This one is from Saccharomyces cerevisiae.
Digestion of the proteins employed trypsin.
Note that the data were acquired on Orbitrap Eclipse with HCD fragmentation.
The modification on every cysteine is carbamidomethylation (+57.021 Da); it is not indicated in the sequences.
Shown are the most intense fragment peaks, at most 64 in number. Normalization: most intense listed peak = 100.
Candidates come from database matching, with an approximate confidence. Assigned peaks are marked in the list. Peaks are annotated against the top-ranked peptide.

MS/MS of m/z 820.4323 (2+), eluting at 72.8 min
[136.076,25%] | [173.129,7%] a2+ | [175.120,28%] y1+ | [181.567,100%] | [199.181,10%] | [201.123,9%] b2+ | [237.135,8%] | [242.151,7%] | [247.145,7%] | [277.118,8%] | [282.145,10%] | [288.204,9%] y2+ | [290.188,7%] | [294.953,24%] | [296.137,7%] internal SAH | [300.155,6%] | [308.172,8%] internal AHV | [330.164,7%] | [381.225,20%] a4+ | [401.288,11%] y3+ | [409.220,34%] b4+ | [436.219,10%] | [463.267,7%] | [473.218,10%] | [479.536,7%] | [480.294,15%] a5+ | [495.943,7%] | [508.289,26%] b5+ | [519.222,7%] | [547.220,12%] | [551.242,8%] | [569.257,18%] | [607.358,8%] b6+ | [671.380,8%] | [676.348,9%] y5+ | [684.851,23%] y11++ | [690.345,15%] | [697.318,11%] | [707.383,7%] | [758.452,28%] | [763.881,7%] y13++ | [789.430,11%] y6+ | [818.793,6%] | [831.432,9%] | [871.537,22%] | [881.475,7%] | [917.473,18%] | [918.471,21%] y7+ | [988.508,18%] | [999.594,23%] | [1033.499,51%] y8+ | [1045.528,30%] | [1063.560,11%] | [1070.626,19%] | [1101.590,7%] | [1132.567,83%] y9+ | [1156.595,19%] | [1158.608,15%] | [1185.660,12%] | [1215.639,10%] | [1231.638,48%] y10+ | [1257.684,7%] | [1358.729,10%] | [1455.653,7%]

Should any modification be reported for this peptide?
No.

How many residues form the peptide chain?
14 residues.

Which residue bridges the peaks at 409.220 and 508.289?
Subtraction gives 99.069, which matches the residue mass of valine (V) (99.068).

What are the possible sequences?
{"LSAHVVDEICDILR": "99%"}

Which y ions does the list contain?
y1, y2, y3, y5, y6, y7, y8, y9, y10, y11 and y13.

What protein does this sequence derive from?
Sphingosine-1-phosphate lyase (DPL1, Q05567), residues 518 to 531.

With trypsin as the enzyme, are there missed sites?
No, none.

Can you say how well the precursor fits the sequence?
The expected m/z is 820.4272, making the error +6.2 ppm.